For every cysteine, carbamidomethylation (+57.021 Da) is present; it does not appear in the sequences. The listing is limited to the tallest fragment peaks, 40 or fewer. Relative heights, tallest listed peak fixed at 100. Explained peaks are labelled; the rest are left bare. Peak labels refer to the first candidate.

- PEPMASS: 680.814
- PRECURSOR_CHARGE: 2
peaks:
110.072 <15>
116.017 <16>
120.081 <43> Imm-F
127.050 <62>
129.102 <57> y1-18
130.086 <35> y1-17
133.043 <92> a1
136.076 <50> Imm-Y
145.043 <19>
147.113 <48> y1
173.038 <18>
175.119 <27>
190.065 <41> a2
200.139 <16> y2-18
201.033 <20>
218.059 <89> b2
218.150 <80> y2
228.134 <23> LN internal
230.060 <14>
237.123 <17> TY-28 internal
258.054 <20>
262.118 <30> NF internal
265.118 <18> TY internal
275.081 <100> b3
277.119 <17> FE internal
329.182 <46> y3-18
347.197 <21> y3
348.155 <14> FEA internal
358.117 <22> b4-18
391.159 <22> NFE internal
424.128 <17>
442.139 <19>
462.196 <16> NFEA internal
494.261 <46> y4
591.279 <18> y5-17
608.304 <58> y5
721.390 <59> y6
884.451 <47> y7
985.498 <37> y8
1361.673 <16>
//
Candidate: CGGTTYLNFEAK (99%)
Calculated monoisotopic mass: 1359.6129 Da
Matched intensity: 81%
Backbone bonds with an ion: 10 of 11
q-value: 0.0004
Precursor neutral mass: 1359.613 Da

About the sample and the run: The study covers Spodoptera frugiperda and Trichoplusia ni. Recorded for this sample: strain: Sf21; material: cells; extract: tryptic peptides, high pH reversed-phase prefractionated; method: MaxQuant Andromeda peak list, HCD FTMS. The enzyme used for digestion was trypsin. Multiply charged fragments may be listed at their singly charged m/z, since the data were charge-deconvoluted.